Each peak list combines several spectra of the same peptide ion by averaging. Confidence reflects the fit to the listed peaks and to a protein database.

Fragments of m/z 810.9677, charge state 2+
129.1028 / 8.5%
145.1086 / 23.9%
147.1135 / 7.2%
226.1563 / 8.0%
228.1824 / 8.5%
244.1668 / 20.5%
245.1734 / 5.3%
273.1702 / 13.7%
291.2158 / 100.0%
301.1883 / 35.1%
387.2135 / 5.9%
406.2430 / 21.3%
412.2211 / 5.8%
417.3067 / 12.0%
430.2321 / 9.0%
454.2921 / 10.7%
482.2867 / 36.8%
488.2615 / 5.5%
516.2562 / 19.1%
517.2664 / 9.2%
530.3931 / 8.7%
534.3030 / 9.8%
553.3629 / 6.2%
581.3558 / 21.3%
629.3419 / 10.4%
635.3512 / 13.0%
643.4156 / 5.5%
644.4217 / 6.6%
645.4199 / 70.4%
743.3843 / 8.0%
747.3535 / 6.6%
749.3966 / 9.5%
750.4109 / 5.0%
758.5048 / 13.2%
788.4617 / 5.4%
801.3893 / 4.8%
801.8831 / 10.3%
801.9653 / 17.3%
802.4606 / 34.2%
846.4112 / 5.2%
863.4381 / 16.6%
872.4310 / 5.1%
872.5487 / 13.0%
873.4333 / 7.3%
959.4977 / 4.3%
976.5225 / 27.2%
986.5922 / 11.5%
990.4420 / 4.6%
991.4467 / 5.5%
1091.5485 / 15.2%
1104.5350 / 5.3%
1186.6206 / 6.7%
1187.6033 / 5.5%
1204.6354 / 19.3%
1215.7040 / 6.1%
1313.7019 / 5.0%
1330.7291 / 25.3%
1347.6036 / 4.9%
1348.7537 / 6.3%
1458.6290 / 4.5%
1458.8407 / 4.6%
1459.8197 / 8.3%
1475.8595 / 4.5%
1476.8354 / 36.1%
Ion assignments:
y(1): 291.2158
y(2): 406.2430
y(3): 534.3030
y(4): 635.3512
y(5): 749.3966
y(6): 863.4381
y(7): 976.5225
y(8): 1091.5485
y(9): 1204.6354
b(1): 417.3067
b(2): 530.3931
b(3): 645.4199
b(4): 758.5048
b(5): 872.5487
b(6): 986.5922
b(8): 1215.7040
b(9): 1330.7291
y(6)-NH3: 846.4112
y(7)-NH3: 959.4977
y(9)-H2O: 1186.6206
y(9)-NH3: 1187.6033
b(9)-NH3: 1313.7019
parent-H2O^2+: 801.9653
parent-NH3^2+: 802.4606
tag ion: 145.1086
y(5) isotope: 750.4109
Candidates:
1. (+144.10)-K(+144.10)LDINNTQDK(+144.10) - 0.99
Bonds covered: 9 of 9

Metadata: Sample from Plasmodium falciparum. Ions fragmented via HCD.